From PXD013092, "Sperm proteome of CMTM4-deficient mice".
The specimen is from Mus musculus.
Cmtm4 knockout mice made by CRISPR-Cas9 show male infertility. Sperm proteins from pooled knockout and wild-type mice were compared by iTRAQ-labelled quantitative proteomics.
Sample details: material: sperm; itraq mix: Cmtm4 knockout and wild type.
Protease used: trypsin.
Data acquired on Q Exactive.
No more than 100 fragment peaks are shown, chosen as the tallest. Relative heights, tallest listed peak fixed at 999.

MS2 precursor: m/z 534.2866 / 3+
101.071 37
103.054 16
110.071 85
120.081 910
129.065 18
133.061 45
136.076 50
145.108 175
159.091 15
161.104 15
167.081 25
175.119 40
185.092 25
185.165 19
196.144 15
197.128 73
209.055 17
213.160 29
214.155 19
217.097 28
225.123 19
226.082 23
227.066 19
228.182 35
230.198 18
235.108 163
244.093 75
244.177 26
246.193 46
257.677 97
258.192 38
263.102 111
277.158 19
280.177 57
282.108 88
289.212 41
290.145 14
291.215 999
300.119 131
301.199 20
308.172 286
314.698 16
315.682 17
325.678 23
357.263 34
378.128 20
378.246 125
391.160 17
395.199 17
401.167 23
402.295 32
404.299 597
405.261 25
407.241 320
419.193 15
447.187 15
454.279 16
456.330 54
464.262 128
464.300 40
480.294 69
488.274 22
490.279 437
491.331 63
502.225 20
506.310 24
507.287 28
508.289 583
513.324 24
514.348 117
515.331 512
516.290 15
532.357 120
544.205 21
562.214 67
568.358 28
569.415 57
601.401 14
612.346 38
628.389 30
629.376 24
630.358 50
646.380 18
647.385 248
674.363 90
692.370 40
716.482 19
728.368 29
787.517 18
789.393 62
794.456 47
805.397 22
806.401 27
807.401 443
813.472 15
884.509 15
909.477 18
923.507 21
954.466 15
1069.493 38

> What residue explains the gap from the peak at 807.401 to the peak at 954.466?
The gap comes to 147.065. The residue that fits is phenylalanine (F), residue mass 147.068.

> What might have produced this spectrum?
1) (itraq4)-YVTPSDFDQLK(itraq4) | 0.99

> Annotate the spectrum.
291.215 (y1) | 404.299 (y2) | 532.357 (y3) | 647.385 (y4) | 794.456 (y5) | 909.477 (y6) | 308.172 (b1) | 407.241 (b2) | 508.289 (b3) | 692.370 (b5) | 807.401 (b6) | 954.466 (b7) | 1069.493 (b8) | 514.348 (y3-H2O) | 515.331 (y3-NH3) | 629.376 (y4-H2O) | 630.358 (y4-NH3) | 315.682 (y4-NH3++) | 490.279 (b3-H2O) | 674.363 (b5-H2O) | 789.393 (b6-H2O) | 280.177 (a1) | 480.294 (a3) | 167.081 (internal-PS-H2O) | 185.092 (internal-PS) | 235.108 (internal-DF-CO) | 244.093 (internal-DQ) | 263.102 (internal-DF) | 282.108 (internal-PSD-H2O) | 300.119 (internal-PSD) | 378.128 (internal-DFD) | 391.160 (internal-FDQ) | 401.167 (internal-TPSD) | 447.187 (internal-PSDF) | 562.214 (internal-PSDFD) | 101.071 (Q immonium) | 120.081 (F immonium) | 136.076 (Y immonium) | 145.108 (tag ion)

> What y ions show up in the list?
y1, y2, y3, y4, y5 and y6.

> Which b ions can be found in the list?
b1, b2, b3, b5, b6, b7 and b8.

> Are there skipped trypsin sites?
None were missed.